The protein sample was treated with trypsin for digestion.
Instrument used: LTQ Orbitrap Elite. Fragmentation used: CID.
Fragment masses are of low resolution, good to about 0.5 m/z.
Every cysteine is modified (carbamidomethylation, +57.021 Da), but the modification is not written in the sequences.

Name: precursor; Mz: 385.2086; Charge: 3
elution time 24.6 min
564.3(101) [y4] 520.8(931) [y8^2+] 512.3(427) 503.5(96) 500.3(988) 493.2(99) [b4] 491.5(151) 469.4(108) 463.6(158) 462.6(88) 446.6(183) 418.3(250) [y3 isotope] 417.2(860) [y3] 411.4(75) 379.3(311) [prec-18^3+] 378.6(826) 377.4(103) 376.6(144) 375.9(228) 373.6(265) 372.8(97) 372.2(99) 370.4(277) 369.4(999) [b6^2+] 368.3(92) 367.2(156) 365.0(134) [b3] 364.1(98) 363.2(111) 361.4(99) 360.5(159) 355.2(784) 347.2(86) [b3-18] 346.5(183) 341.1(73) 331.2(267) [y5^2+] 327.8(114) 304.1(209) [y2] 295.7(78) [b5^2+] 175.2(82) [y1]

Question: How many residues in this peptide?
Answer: Residue count: 9.

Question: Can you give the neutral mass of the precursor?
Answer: Subtract 1.00728 from the m/z and multiply the result by 3: 1152.604 Da.

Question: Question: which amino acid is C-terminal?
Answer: Arginine, symbol R.

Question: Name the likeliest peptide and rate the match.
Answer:
1. INHQPFLER	0.99

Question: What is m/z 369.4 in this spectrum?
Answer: Assignment for m/z 369.4: b6^2+, i.e. the first 6 residues (INHQPF), charge 2+.

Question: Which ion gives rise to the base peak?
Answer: What appears at m/z 369.4 is b6^2+, namely the first 6 residues (INHQPF), charge 2+.